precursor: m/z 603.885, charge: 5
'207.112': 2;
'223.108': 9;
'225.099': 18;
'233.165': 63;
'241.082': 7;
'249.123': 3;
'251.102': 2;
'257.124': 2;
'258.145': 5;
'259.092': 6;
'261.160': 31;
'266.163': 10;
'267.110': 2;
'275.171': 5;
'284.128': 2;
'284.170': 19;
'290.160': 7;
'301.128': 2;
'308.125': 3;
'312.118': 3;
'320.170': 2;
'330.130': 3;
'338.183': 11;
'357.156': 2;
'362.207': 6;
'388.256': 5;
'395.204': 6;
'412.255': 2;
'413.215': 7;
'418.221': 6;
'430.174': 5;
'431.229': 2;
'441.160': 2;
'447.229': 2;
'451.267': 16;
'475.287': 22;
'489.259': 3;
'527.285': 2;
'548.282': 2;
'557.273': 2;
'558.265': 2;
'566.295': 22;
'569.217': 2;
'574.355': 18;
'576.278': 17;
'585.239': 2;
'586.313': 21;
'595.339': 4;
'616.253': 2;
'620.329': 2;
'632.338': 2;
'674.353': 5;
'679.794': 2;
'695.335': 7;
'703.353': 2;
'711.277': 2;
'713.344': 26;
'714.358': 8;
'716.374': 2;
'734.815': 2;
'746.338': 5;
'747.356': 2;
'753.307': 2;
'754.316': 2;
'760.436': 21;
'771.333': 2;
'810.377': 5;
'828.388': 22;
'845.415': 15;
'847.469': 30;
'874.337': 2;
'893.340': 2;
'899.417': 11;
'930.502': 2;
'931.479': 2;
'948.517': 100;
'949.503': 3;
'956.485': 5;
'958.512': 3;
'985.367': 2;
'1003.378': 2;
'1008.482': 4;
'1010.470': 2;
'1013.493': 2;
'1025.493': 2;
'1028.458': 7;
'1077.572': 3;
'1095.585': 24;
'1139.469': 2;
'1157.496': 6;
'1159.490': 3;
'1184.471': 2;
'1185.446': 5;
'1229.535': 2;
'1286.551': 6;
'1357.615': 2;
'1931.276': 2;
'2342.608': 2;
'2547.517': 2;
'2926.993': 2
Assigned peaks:
284.170 y2 +HK
413.215 y3 +E
207.112 y3²⁺
576.278 y4 +Y
713.344 y5 +H
899.417 y6 +W
1028.458 y7 +E
1157.496 y8 +E
1286.551 y9 +E
225.099 b2 +HS
338.183 b3 +L
451.267 b4 +L
566.295 b5 +D
828.388 b7 +FD
956.485 b8 +K
620.329 b11²⁺ +PVS
266.163 y2-H2O
395.204 y3-H2O
558.265 y4-H2O
695.335 y5-H2O
734.815 y11-NH3²⁺
320.170 b3-H2O
548.282 b5-H2O
810.377 b7-H2O
1357.615 b23-H2O²⁺
257.124 int. GAQ
308.125 int. SYG
312.118 int. AEE-H2O
330.130 int. AEE
412.255 int. KPVS
430.174 int. HYE
616.253 int. EWHY
ID: HSLLDFDKPVSYGAQAEEEWHYEHK (confidence 99%)
PTMs: none; Formula: C137H191N35O43; Explained intensity: 33%; Residues whose order the peaks leave open: H1-S2, F6-D7, P9-S11, Y12-A16, H24-K25
Probably co-isolated: IFTSWVSLQK (2+, m/z 604.84): b2 261.160, y2 275.171, b3 362.207, y3 388.256, y4 475.287, y5 574.355, y6 760.436, y7 847.469, y8 948.517, y9 1095.585

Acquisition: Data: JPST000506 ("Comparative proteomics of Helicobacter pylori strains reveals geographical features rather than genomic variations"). Recorded for this sample: organism: Helicobacter pylori. The protein sample was treated with trypsin for digestion.